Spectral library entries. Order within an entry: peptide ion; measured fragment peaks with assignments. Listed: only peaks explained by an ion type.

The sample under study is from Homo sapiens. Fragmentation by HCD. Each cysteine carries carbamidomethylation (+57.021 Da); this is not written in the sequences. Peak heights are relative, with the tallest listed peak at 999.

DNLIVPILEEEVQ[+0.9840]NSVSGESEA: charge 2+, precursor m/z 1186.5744
183.150 44 internal PI-CO
187.072 33 internal GE
189.087 63 internal ES-CO
199.072 49 internal ES-H2O
201.087 71 y2-H2O
202.082 45 a2
211.144 21 internal PI
217.082 185 internal ES
219.098 39 y2
227.176 38 internal LI
230.077 505 b2
274.103 54 internal SGE
288.120 38 y3-H2O
306.130 106 y3
315.165 113 a3
324.228 36 internal PIL
343.161 999 b3
428.251 68 a4
439.220 48 b4-NH3
456.246 687 b4
474.181 23 y5-H2O
492.194 24 y5
527.316 68 a5
538.289 78 b5-NH3
555.313 247 b5
579.224 124 y6
582.316 94 internal PILEE
711.353 139 internal PILEEE
765.325 36 y8
878.536 21 b8
879.369 39 y9
990.406 39 y10-H2O
1008.404 100 y10
1107.490 23 y11
1800.818 21 y17-NH3
Match confidence: high
Also possible: DNLIVPILEEEVQN[+0.9840]SVSGESEA (very low)

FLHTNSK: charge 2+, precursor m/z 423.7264
110.072 282 H immonium
120.081 738 F immonium
129.102 631 y1-H2O
130.086 64 y1-NH3
147.113 94 y1
233.164 705 a2
234.145 54 y2
239.113 46 internal HT
251.151 59 internal LH
261.158 49 b2
284.645 294 y5-H2O 2+
293.651 898 y5 2+
341.187 61 y6-H2O 2+
348.186 86 y3
350.194 351 y6 2+
398.218 240 b3
414.721 92 precursor-H2O 2+
440.188 56 internal HTNS
449.236 420 y4
568.286 236 y5-H2O
586.294 999 y5
699.374 233 y6
Match confidence: very high

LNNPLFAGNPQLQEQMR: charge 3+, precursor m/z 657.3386
101.072 111 Q immonium
120.081 240 F immonium
175.120 379 y1
211.108 96 b2-NH3
228.135 478 b2
243.110 112 internal AGN
306.161 110 y2
325.188 92 internal NPL
339.204 125 internal PQL
342.178 149 b3
358.217 118 internal PLF
422.203 139 b4-NH3
434.220 225 y3
506.750 331 y8-NH3 2+
515.263 990 y8 2+
563.262 315 y4
682.365 133 b6-NH3
691.321 764 y5
699.386 99 b6
804.406 999 y6
810.415 119 b8-NH3
915.445 139 y7-NH3
932.466 157 y7
941.486 123 b9
1029.517 560 y8
Match confidence: very high

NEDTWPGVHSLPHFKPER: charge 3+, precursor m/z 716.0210
110.071 112 H immonium
120.081 230 F immonium
159.091 246 W immonium
175.118 155 y1
216.097 168 a2
226.081 49 b2-H2O
244.093 208 b2
245.076 97 internal ED
401.215 202 y3
442.155 58 b4-H2O
455.749 48 y7 2+
460.166 170 b4
529.311 52 y4
624.333 223 y10 2+
676.371 122 y5
702.384 105 y12 2+
741.903 65 y13-H2O 2+
742.394 100 y13-NH3 2+
750.906 999 y13 2+
834.933 46 y14-H2O 2+
843.943 168 y14 2+
894.462 61 y15 2+
910.493 352 y7
951.984 189 y16 2+
1110.611 185 y9
1247.657 59 y10
Match confidence: very high